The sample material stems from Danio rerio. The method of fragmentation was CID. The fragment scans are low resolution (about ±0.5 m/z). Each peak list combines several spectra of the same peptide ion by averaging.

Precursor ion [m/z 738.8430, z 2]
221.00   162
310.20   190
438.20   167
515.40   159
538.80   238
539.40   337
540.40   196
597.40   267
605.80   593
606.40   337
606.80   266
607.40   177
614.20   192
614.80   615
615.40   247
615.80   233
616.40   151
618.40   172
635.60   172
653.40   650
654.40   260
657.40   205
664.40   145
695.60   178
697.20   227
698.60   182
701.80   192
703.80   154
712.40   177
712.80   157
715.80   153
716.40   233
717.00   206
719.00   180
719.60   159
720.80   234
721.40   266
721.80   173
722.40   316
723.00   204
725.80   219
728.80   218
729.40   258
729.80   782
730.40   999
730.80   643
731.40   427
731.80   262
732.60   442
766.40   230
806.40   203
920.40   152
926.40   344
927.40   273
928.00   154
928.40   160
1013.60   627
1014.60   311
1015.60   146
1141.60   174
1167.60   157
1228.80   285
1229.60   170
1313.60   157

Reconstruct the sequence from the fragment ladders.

Neutral precursor mass: 1475.671 Da, from m/z 738.8430 at charge 2+.

y series from the C-terminal end, starting value H2O + H+ (19.018):
y2 310.20: +291.18 = a mass that would fit K/Q + Y
y3 438.20: +128.00 = K/Q
y4 539.40: +101.20 = T
y5 653.40: +114.00 = N
y6 766.40: +113.00 = L/I
y 926.40: +160.00 = a mass that would fit C + G
y 1013.60: +87.20 = S
y 1141.60: +128.00 = K/Q
y 1228.80: +87.20 = S
Mass difference, last y ion to MH+: 247.88 = a mass that would fit F + T, or M(+15.99) + T

These singly charged ions give only part of the sequence: [247.88]S(K/Q)S[160.00]LNT(K/Q)[291.18]. L = Leu or Ile.

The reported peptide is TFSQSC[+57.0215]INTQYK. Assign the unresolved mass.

- TF: calculated 248.116, observed 247.88
- C[+57.0215]: calculated 160.031, observed 160.00
- YK: calculated 291.158, observed 291.18
Its calculated mass is 1475.671 Da, and the precursor gives 1475.671.

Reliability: 99%
Fragment matches: 310.20: y2 +YK, 438.20: y3 +Q, 539.40: y4 +T, 653.40: y5 +N, 766.40: y6 +I, 926.40: y7 +C[+57.0215], 1013.60: y8 +S, 1141.60: y9 +Q, 1228.80: y10 +S, 614.80: y10^2, 1167.60: b10, 806.40: b7-H2O, 920.40: b8-H2O, 1313.60: b11-NH3, 729.80: p-H2O^2, 654.40: y5+i, 1014.60: y8+i